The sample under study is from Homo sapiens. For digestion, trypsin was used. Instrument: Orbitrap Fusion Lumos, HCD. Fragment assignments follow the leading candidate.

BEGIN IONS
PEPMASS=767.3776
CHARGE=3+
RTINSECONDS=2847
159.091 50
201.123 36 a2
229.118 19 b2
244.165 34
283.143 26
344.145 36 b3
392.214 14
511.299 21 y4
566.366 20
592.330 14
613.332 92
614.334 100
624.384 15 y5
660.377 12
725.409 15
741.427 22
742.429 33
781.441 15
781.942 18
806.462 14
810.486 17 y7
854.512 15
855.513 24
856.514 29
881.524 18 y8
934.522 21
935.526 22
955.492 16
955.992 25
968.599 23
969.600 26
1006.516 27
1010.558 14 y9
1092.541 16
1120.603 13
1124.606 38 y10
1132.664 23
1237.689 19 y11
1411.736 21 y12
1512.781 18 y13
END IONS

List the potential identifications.
#1 VEDMAELTC[Propionamide]LNEASVLHNLK - 0.90

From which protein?
Myosin-10 (MYH10, P35580), residues 87 to 106; number of other genes with the same peptide: 1.

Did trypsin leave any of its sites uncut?
None.

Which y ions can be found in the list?
y4, y5, y7, y8, y9, y10, y11, y12 and y13.

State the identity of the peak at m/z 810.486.
The annotation at m/z 810.486 is y7, which stands for the last 7 residues (SVLHNLK), charge 1+.